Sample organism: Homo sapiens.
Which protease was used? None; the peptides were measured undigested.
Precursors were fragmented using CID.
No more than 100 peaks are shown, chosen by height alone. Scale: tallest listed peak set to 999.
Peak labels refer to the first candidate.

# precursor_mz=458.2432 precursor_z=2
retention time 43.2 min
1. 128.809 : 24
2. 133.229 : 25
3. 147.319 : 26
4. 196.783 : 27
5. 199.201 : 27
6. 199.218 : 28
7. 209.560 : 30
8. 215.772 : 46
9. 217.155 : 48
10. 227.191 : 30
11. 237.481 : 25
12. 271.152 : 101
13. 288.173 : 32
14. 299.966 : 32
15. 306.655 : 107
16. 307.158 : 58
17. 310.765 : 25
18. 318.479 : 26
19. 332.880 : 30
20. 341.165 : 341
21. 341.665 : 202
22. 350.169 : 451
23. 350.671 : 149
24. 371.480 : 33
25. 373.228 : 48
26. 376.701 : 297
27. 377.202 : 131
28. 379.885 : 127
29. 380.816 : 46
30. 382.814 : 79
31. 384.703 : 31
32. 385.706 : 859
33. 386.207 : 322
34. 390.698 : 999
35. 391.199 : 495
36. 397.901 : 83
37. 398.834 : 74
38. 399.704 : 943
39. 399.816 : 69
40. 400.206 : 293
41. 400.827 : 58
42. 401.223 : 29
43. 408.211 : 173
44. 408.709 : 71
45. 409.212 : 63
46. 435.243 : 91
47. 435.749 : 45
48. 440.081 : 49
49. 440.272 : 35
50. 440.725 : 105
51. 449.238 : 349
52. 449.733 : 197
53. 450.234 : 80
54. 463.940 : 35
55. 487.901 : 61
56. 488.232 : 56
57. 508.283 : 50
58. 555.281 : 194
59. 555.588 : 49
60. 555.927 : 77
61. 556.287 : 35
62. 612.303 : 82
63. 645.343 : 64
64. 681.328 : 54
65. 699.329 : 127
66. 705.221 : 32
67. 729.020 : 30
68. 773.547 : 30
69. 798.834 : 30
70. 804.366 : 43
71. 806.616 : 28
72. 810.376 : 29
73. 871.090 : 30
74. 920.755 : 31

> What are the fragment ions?
y2 +VV 217.155
y5 +FGS 508.283
y6 +H 645.343
y7^2 +R 401.223
b2 +NR 271.152
b3 +H 408.211
b4 +F 555.281
b5 +G 612.303
b5^2 306.655
b6 +S 699.329
b6^2 350.169
b7^2 +V 399.704
b6-H2O 681.328
b6-H2O^2 341.165
b7-H2O^2 390.698
parent-H2O^2 449.238
parent-NH3^2 449.733
int FGSV 391.199
b5^2 M+1 307.158
b6-H2O^2 M+1 341.665
b6^2 M+1 350.671
b7^2 M+1 400.206
b3 M+1 409.212
parent-NH3^2 M+1 450.234
b4 M+1 556.287

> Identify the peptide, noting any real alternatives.
NRHFGSVV, near certain, 99%

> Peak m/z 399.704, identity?
You are looking at b7^2 at m/z 399.704, which corresponds to the first 7 residues (NRHFGSV), charge 2+.

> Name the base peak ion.
The peak at m/z 390.698 is the ion b7-H2O^2, which here means the first 7 residues (NRHFGSV), charge 2+ after loss of water.

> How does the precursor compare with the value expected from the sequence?
The theoretical m/z is 458.2434, which gives an error of -0.4 ppm.

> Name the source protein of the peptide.
FAS-associated factor 1 (FAF1, Q9UNN5), residues 429 to 436.